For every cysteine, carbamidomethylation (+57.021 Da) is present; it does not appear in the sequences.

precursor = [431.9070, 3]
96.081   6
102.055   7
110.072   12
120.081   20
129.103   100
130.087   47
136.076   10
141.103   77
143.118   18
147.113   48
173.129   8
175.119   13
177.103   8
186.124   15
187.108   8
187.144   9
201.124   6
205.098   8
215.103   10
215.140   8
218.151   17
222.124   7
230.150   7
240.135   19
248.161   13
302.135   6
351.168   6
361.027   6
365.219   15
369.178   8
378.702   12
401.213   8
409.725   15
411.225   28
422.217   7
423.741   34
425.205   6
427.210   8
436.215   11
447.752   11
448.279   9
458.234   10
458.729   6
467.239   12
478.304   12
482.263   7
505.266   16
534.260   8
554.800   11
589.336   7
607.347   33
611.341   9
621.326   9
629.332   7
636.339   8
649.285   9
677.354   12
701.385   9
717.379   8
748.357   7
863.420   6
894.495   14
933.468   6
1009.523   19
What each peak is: -
Likeliest peptide: no peptide assigned

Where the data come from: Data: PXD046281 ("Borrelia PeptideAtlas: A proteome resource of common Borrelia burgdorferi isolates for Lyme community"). organism=Borreliella burgdorferi. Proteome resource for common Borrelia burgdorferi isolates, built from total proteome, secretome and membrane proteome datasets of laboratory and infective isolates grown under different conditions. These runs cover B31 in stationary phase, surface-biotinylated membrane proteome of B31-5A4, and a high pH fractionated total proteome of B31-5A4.